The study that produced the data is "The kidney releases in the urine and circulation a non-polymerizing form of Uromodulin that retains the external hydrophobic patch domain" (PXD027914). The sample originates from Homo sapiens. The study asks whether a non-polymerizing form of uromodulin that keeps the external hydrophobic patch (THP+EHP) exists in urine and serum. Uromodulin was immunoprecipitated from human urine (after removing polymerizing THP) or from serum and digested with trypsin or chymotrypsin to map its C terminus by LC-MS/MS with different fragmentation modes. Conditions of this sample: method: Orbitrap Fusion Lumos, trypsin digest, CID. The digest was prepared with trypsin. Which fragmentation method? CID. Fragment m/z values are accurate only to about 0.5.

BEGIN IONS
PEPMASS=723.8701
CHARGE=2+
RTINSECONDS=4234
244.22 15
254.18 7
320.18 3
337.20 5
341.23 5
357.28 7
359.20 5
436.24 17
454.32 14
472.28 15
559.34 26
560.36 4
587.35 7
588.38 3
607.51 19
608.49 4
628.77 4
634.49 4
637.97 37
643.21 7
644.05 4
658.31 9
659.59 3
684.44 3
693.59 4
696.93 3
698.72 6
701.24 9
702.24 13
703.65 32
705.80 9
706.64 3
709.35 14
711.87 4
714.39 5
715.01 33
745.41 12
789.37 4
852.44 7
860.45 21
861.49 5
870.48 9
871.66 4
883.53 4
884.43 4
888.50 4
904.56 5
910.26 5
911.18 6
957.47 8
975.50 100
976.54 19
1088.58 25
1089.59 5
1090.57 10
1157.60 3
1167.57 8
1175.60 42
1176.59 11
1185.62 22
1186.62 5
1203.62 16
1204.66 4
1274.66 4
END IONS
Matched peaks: 357.28 is y3 | 559.34 is y5 | 658.31 is y6 | 745.41 is y7 | 860.45 is y8 | 975.50 is y9 | 1088.58 is y10 | 1175.60 is y11 | 1274.66 is y12 | 637.97 is y12^2 | 359.20 is b4 | 587.35 is b6 | 702.24 is b7 | 789.37 is b8 | 888.50 is b9 | 1090.57 is b11 | 1203.62 is b12 | 1157.60 is y11-H2O | 254.18 is b3-H2O | 341.23 is b4-H2O | 684.44 is b7-H2O | 870.48 is b9-H2O | 1185.62 is b12-H2O | 244.22 is y2 or a3 | 454.32 is b5-H2O or y4-H2O | 472.28 is y4 or b5 | 715.01 is precursor-H2O^2 | 560.36 is y5 13C | 861.49 is y8 13C | 871.66 is b9-H2O 13C | 976.54 is y9 13C | 1089.59 is y10 13C | 1176.59 is y11 13C | 1204.66 is b12 13C
Shortlist: {"ATVSIN(+0.98)DSVSDLPK": 0.99}
Modifications: deamidation on N6
Error: +0.5 ppm
Matched intensity: 71%
Cleavages seen: 10 of 13
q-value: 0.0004
Protein: FRAS1-related extracellular matrix protein 2 (FREM2, Q5SZK8)
Species: Homo sapiens
Neutral mass: 1445.726 Da
Order not shown by the fragments: A1-T2, S10-D11, P13-K14